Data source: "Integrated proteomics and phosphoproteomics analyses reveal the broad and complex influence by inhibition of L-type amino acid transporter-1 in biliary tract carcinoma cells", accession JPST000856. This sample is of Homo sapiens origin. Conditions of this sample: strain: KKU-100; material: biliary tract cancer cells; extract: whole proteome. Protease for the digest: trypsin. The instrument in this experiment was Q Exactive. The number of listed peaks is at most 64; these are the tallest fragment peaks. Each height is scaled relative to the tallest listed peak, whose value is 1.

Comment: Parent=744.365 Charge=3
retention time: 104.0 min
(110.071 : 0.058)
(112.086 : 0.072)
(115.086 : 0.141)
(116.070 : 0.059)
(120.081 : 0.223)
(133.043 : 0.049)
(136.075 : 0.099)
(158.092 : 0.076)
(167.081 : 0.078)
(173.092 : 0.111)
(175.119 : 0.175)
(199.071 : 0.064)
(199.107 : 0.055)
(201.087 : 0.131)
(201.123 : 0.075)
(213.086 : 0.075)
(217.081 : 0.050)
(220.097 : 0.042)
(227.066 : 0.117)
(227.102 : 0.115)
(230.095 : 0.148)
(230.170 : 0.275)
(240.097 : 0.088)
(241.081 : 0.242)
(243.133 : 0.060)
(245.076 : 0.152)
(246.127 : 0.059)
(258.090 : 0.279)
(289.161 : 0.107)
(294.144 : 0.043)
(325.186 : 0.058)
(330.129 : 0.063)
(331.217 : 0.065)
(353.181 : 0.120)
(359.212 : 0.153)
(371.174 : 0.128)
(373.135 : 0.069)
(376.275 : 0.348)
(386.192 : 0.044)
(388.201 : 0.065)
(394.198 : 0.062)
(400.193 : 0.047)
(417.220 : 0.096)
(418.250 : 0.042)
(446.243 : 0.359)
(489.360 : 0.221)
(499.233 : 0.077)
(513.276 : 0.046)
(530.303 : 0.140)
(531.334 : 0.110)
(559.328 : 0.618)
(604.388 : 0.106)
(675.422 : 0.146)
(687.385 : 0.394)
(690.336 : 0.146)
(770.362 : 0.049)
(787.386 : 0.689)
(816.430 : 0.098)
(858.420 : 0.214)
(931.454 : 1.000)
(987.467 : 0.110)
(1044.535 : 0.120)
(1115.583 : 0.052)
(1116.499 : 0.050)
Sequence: (+229.16)-ESIQEDLAEEAPC(+57.02)LQGGR
Conf.: 99%
Alternatives: n/a
Mods: a TMT 6/10/11-plex tag on the N-terminus and carbamidomethylation on C13
Formula: C89[13C]4H152N25[15N]O35S
Theoretical neutral mass: 2230.0739 Da
Explained intensity: 72%
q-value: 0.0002
Protein: Phosphatidylinositol 3,4,5-trisphosphate 5-phosphatase 2 (INPPL1, O15357)
Neutral mass: 2230.073 Da
Labelled peaks: imm(R-NH3) 112.09; imm(C(cam)) 133.04; y1-NH3 158.09; int(AE-CO) 173.09; y1 175.12; int(AE) 201.09; int(SI) 201.12; int(ED-CO) 217.08; int(ED-H2O) 227.07; int(PC(+57.02)-CO) 230.10; cleaved tag 230.17; int(ED) 245.08; int(PC(+57.02)) 258.09; y3 289.16; int(AEE) 330.13; a1 331.22; b1 359.21; int(PC(+57.02)L) 371.17; int(QED) 373.14; y7^2 394.20; y4-NH3 400.19; y4 417.22; a2 418.25; b2 446.24; int(PC(+57.02)LQ) 499.23; y5-NH3 513.28; y5 530.30; a3 531.33; b3 559.33; b4 687.39; y6 690.34; y7-NH3 770.36; y7 787.39; b5 816.43; y8 858.42; b6 931.45; y9 987.47; b7 1044.54; b8 1115.58; y10 1116.50